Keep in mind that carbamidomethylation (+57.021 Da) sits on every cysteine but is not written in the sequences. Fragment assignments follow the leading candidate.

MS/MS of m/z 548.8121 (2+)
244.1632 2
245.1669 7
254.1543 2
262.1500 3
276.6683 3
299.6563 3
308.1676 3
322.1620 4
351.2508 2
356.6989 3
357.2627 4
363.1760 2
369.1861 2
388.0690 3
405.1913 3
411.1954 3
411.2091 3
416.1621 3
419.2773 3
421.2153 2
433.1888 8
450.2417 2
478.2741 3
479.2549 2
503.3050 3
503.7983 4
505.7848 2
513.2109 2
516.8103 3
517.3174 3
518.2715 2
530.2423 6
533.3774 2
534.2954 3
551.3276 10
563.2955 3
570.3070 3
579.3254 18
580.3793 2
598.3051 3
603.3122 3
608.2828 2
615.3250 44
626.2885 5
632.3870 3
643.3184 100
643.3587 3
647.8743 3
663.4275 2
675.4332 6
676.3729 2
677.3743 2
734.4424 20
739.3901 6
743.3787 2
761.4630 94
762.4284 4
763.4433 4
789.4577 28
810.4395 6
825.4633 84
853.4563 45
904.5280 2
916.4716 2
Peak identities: {"y2 +PK": 244.1632, "b3 +M(+15.99)ER": 433.1888, "b4 +P": 530.2423, "b5 +I": 643.3184, "b5++": 322.1620, "b7 +PI": 853.4563, "b3-CH4SO": 369.1861, "b3-NH3": 416.1621, "b4-NH3": 513.2109, "b5-CH4SO": 579.3254, "b5-NH3": 626.2885, "b6-CH4SO": 676.3729, "b7-CH4SO": 789.4577, "a3": 405.1913, "a5": 615.3250, "a7": 825.4633, "p-CH4SO++": 516.8103}
Matches:
1. M(+15.99)ERPIPIPK (0.90)
Modified residues: oxidation on M1; Molecular formula: C49H85N13O13S; Error: -1.3 ppm; Intensity explained: 58%; Cleavages seen: 4 of 8; Protein: Hemopexin (hpxb, A0A6P6JKY0)

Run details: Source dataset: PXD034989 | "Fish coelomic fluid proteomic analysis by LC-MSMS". For digestion, trypsin was used. Data acquired on timsTOF Pro.